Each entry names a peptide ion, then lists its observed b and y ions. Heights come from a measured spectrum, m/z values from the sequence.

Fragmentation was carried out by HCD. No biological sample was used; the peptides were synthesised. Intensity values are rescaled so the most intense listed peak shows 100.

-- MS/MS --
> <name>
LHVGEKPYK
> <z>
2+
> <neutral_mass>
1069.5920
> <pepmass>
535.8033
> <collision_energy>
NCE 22
peak_mz | Rel. Int. | label
---: | ---: | ---:
957.515 | 1 | y(8)
924.494 | 6 | b(8)
820.456 | 94 | y(7)
761.430 | 1 | b(7)
721.388 | 44 | y(6)
664.378 | 9 | b(6)
664.366 | 9 | y(5)
479.261 | 53 | y(8)(2+)
462.751 | 2 | b(8)(2+)
407.229 | 11 | y(3)
350.219 | 43 | b(3)
310.176 | 1 | y(2)
251.150 | 100 | b(2)
147.113 | 6 | y(1)

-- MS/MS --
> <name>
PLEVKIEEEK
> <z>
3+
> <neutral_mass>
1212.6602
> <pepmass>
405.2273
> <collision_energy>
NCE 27
peak_mz | Rel. Int. | label
---: | ---: | ---:
775.420 | 25 | y(6)
647.325 | 32 | y(5)
558.811 | 100 | y(9)(2+)
534.241 | 45 | y(4)
437.748 | 28 | y(7)(2+)
340.187 | 53 | b(3)
324.166 | 18 | y(5)(2+)
211.144 | 61 | b(2)
147.113 | 80 | y(1)

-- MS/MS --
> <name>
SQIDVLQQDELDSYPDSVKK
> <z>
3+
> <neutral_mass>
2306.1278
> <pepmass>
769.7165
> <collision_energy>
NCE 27
peak_mz | Rel. Int. | label
---: | ---: | ---:
1523.722 | 4 | y(13)
1280.637 | 5 | y(11)
1151.594 | 7 | y(10)
1046.526 | 68 | y(18)(2+)
1038.510 | 16 | y(9)
989.984 | 54 | y(17)(2+)
932.470 | 18 | y(16)(2+)
923.483 | 15 | y(8)
882.936 | 34 | y(15)(2+)
836.451 | 6 | y(7)
826.394 | 16 | y(14)(2+)
784.420 | 4 | b(7)
762.365 | 9 | y(13)(2+)
698.336 | 8 | y(12)(2+)
673.388 | 33 | y(6)
656.361 | 5 | b(6)
543.277 | 10 | b(5)
462.245 | 4 | y(8)(2+)
461.308 | 5 | y(4)
444.209 | 10 | b(4)
337.198 | 5 | y(6)(2+)
329.182 | 14 | b(3)
275.208 | 4 | y(2)
216.098 | 100 | b(2)
147.113 | 7 | y(1)

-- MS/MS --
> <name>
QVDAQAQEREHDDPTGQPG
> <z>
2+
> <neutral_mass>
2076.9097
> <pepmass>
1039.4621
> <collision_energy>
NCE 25
peak_mz | Rel. Int. | label
---: | ---: | ---:
1522.652 | 25 | b(13)
1465.630 | 3 | y(13)
1407.625 | 14 | b(12)
1337.572 | 4 | y(12)
1292.598 | 5 | b(11)
1208.529 | 5 | y(11)
1155.539 | 4 | b(10)
953.420 | 100 | b(17)(2+)
925.899 | 4 | y(17)(2+)
923.385 | 5 | y(9)
889.390 | 15 | b(16)(2+)
868.385 | 10 | y(16)(2+)
860.880 | 4 | b(15)(2+)
761.829 | 6 | b(13)(2+)
671.299 | 7 | y(7)
556.273 | 28 | y(6)
173.092 | 11 | y(2)

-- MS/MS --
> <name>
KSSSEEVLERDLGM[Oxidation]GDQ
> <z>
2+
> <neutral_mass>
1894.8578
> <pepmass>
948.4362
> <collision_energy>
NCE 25
peak_mz | Rel. Int. | label
---: | ---: | ---:
1377.631 | 3 | y(12)
1373.691 | 7 | b(12)
1260.607 | 8 | b(11)
1248.589 | 3 | y(11)
1149.521 | 10 | y(10)
1145.580 | 3 | b(10)
989.479 | 8 | b(9)
884.389 | 14 | y(16)(2+)
875.402 | 100 | b(16)(2+)
860.436 | 8 | b(8)
817.888 | 5 | b(15)(2+)
789.377 | 15 | b(14)(2+)
747.352 | 10 | b(7)
687.349 | 2 | b(12)(2+)
648.284 | 5 | b(6)
636.266 | 11 | y(6)
523.182 | 10 | y(5)
519.241 | 3 | b(5)
466.160 | 3 | y(4)
319.125 | 2 | y(3)
216.134 | 4 | b(2)
147.076 | 5 | y(1)

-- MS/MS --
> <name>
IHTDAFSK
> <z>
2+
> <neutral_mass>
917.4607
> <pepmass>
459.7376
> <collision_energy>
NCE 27
peak_mz | Rel. Int. | label
---: | ---: | ---:
805.384 | 9 | y(7)
772.362 | 3 | b(7)
685.330 | 5 | b(6)
668.325 | 68 | y(6)
567.277 | 7 | y(5)
538.262 | 4 | b(5)
467.225 | 2 | b(4)
452.250 | 11 | y(4)
403.196 | 100 | y(7)(2+)
381.213 | 6 | y(3)
352.198 | 3 | b(3)
251.150 | 49 | b(2)
234.145 | 14 | y(2)
147.113 | 11 | y(1)